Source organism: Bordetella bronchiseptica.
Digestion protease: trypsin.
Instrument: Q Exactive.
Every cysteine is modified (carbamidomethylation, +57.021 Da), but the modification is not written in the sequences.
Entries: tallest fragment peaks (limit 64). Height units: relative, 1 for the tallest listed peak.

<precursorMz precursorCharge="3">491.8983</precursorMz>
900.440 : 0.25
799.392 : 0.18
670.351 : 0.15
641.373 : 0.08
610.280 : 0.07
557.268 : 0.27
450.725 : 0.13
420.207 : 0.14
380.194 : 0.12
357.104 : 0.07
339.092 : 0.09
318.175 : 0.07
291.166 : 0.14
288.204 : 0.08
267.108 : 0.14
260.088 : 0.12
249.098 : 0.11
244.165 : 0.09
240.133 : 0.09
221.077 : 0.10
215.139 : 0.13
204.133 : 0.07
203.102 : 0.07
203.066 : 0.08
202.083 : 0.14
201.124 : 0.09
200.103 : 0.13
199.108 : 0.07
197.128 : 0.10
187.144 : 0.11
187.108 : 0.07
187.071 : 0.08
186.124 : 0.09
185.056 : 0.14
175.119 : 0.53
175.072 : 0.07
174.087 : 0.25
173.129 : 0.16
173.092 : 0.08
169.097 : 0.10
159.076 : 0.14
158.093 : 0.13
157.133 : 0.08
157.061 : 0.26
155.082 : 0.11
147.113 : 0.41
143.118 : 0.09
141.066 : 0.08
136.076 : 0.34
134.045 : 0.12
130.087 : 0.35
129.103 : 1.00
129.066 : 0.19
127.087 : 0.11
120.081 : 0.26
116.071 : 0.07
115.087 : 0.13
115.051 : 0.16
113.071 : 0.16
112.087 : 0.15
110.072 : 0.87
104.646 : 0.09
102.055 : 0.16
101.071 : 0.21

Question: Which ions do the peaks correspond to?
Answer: 129.103 (y1-H2O); 110.072 (imm. H); 147.113 (y1); 130.087 (y1-NH3); 557.268 (y5); 174.087 (a2); 900.440 (y8); 799.392 (y7); 102.055 (imm. E); 670.351 (y6); 185.056 (b2-NH3); 291.166 (y3); 202.083 (b2); 420.207 (y4); 450.725 (y8^2); 380.194 (int ELH); 260.088 (int SDG); 357.104 (b4-NH3)

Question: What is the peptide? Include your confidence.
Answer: NSDGSLTELHEGSK
Reliability: 0.98

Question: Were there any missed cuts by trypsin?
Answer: None.

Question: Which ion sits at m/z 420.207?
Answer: The peak at m/z 420.207 comes from y4, that is, the last 4 residues (EGSK), charge 1+.